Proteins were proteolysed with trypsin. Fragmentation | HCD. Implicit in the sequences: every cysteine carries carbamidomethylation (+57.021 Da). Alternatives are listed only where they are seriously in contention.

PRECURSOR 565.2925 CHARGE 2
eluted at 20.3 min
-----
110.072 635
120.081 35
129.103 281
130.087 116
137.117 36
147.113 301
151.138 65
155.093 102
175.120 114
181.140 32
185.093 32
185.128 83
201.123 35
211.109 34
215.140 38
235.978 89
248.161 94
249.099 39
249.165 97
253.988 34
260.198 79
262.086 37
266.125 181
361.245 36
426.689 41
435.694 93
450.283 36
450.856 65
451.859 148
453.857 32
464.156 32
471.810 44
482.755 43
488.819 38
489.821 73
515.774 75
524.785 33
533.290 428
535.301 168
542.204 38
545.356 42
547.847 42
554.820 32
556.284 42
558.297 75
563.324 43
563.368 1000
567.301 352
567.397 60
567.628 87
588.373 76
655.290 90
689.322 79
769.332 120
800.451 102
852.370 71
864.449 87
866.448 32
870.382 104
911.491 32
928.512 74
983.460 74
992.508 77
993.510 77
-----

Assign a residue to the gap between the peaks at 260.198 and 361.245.
The step is 101.047; threonine (T) has residue mass 101.048 and matches it.

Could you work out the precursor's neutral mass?
Multiplying (m/z − 1.00728) by 2 gives a neutral mass of 1128.570 Da.

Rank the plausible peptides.
HQM[+15.9949]ELNTLK
Assignment confidence: firm
Lower-ranked matches: nothing close

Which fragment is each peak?
147.113 y1, 260.198 y2, 361.245 y3, 588.373 y5, 864.449 y7, 992.508 y8, 266.125 b2, 542.204 b4, 655.290 b5, 769.332 b6, 870.382 b7, 435.694 b7^2, 983.460 b8, 129.103 y1-H2O, 130.087 y1-NH3, 800.451 y7-CH4SO, 928.512 y8-CH4SO, 249.099 b2-NH3, 852.370 b7-H2O, 426.689 b7-H2O^2, 533.290 parent-CH4SO^2, 556.284 parent-H2O^2, 110.072 immonium H, 993.510 y8 iso1

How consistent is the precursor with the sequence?
The theoretical value, m/z 565.2871, yields a relative error of +9.5 ppm.

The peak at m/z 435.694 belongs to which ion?
You are looking at b7^2 at m/z 435.694, which corresponds to the first 7 residues (HQMELNT), charge 2+.

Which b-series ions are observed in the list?
b2, b4, b5, b6, b7 and b8.